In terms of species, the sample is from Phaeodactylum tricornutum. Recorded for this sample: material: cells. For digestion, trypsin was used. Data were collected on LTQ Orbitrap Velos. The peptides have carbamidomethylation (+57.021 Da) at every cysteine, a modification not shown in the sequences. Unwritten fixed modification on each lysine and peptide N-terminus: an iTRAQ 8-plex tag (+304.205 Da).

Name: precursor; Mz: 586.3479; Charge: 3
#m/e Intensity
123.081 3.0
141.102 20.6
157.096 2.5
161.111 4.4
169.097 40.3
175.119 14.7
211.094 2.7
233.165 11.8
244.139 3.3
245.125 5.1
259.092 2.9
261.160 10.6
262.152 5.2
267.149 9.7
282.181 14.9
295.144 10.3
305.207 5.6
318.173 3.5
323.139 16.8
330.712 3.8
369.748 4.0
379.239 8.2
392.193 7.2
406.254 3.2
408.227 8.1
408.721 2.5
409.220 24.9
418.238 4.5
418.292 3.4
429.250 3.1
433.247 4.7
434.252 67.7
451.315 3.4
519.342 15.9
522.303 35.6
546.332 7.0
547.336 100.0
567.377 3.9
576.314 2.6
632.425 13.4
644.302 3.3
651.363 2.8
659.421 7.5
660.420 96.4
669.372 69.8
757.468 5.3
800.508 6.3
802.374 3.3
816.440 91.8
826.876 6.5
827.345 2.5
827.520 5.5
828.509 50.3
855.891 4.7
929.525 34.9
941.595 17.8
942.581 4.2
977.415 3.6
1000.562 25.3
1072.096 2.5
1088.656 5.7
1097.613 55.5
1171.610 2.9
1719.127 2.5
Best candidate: ELLPAIFFIFSR - 0.99
PTMs: only the fixed ones | Formula: C80[13C]7H133N18[15N]O19 | Calculated mass: 1756.0230 Da | Error: -0.7 ppm | Share of listed intensity explained: 86% | Bonds covered: 11 of 11 | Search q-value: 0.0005 | Protein: Helicase ATP-binding domain-containing protein (PHATRDRAFT_43406, B7FS52) | Species: Phaeodactylum tricornutum | Order taken from the database: none
Fragment ions: 175.12: y1+, 262.15: y2+, 409.22: y3+, 522.30: y4+, 669.37: y5+, 816.44: y6+, 408.72: y6++, 929.53: y7+, 1000.56: y8+, 1097.61: y9+, 434.25: b1+, 547.34: b2+, 660.42: b3+, 757.47: b4+, 828.51: b5+, 941.60: b6+, 1088.66: b7+, 244.14: y2-H2O+, 245.13: y2-NH3+, 392.19: y3-NH3+, 651.36: y5-H2O+, 406.25: a1+, 519.34: a2+, 632.43: a3+, 141.10: int(PA-CO), 169.10: int(PA), 233.17: int(IF-CO), 261.16: int(IF), 267.15: int(FF-CO), 282.18: int(LPA), 295.14: int(FF), 408.23: int(IFF), 429.25: int(PAIF), 576.31: int(PAIFF)